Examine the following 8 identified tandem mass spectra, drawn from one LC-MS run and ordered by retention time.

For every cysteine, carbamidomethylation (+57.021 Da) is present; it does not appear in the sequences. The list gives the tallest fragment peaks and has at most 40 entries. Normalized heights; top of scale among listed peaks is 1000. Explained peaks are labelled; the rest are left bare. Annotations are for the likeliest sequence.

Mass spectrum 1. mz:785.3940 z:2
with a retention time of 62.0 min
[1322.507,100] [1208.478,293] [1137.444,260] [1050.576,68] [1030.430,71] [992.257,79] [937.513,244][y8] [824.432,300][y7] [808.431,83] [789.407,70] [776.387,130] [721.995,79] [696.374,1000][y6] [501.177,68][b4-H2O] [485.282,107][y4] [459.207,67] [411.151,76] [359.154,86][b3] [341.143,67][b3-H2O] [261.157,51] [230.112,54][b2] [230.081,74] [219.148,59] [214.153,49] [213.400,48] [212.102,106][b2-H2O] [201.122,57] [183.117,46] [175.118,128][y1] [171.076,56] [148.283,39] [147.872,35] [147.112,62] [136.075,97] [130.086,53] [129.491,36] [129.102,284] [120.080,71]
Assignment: QTECLLQPNPNVR with an M+1 precursor, 99%

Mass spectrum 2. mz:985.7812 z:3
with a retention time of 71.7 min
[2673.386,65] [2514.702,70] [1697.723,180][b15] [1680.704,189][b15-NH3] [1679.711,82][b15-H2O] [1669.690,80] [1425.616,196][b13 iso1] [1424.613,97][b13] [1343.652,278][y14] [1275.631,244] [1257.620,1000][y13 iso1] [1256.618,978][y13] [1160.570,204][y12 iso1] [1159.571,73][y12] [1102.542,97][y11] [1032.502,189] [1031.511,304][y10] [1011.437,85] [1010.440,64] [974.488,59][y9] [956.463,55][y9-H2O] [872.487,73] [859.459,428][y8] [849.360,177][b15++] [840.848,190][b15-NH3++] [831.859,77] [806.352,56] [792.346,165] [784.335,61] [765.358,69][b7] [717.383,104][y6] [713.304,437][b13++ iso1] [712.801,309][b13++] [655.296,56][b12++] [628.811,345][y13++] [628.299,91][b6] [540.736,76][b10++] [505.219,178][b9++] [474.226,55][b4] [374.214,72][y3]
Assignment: TDRTPGHEDATQDWSPGAGDAATLEAQR with an M+2 precursor, 99%

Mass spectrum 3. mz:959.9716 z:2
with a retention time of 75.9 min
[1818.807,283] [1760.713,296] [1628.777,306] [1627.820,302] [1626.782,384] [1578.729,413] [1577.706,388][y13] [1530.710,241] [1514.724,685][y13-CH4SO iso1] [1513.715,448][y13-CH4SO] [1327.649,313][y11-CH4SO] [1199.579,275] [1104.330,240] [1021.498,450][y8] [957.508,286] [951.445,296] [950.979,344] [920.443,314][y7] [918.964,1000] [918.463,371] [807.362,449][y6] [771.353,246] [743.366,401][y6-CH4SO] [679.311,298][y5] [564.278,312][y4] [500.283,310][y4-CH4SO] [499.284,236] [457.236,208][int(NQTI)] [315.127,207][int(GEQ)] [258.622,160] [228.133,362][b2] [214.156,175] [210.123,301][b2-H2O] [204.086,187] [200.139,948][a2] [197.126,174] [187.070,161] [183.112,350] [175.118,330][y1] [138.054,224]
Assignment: QVIGEQNQTIQDLM(+15.99)ER with an M+1 precursor, 99%

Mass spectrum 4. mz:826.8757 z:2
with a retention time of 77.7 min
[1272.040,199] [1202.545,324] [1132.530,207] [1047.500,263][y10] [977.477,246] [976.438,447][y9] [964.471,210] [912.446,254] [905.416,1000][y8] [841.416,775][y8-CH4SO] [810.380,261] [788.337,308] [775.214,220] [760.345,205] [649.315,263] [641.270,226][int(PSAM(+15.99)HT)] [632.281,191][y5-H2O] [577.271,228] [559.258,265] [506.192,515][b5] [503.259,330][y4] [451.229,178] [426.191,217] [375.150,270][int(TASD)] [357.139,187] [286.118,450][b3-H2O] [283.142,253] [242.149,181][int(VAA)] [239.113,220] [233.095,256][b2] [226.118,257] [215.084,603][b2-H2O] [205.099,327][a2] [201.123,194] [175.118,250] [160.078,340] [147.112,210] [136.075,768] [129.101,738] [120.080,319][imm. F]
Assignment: MTASDVAAPSAM(+15.99)HTFV with an M+1 precursor, 90%

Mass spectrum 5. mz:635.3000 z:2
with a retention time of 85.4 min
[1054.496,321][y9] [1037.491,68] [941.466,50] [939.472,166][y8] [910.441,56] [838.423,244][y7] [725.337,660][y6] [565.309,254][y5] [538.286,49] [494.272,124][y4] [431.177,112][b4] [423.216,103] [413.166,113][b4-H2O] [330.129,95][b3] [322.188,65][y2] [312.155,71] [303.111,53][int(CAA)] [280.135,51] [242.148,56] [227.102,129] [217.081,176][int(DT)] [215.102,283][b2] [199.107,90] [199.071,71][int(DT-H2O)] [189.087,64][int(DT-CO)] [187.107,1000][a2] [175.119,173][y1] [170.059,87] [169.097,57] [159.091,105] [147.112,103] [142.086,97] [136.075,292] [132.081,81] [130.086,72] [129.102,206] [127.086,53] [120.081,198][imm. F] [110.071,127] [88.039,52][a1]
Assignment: DVDTLCAATFR with an M+1 precursor, 99%

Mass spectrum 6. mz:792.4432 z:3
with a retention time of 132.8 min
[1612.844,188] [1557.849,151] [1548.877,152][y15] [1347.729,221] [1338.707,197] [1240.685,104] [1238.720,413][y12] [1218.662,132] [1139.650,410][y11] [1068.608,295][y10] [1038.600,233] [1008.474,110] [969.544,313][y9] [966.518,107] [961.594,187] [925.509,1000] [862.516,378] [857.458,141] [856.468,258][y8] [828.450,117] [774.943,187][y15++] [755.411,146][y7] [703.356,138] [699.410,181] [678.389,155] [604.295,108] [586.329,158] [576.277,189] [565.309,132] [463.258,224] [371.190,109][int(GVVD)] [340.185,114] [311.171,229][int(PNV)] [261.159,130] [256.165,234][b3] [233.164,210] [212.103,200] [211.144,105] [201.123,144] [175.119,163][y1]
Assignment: VGVVDIENPNVVAVLTHATSIAR with an M+1 precursor, 90%

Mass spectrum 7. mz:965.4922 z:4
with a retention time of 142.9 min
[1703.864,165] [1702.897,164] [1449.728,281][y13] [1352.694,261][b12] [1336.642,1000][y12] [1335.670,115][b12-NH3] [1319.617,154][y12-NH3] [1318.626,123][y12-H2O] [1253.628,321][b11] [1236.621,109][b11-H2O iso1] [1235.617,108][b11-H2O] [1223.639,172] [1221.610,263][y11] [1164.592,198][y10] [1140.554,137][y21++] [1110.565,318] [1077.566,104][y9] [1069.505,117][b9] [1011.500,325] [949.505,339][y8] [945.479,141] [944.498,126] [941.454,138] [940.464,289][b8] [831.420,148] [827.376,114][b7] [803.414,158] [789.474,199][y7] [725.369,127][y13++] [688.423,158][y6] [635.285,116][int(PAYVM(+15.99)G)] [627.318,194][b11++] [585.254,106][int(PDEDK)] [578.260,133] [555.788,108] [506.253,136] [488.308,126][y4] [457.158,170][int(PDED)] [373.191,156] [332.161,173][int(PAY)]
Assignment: ELPDEDKIELAVINPAYVM(+15.99)GPVIN(+0.98)GSQCTSLEIVK, 85%

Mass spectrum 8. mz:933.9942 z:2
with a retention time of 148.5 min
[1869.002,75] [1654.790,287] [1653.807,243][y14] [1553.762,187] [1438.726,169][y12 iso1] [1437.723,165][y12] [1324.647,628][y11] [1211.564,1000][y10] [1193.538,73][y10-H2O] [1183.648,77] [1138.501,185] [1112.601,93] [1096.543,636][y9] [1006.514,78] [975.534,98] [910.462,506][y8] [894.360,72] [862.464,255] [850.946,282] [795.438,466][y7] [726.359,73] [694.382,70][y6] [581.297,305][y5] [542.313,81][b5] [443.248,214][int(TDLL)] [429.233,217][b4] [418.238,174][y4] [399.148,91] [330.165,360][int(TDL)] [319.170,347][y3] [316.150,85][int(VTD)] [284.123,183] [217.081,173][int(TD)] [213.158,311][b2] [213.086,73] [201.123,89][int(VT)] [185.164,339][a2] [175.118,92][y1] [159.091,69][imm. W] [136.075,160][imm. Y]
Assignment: LVTDLLDWDTLYVSGR with an M+1 precursor, 90%

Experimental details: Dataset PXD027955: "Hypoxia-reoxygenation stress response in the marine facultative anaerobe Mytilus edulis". The biological source of the sample is Mytilus edulis. Experimental condition: material: digestive gland mitochondria; extract: phosphoprotein enrichment; treatment: hypoxia-reoxygenation (10 min anoxia, 15 min reoxygenation). Cleaved with trypsin. For these measurements the instrument was Q Exactive.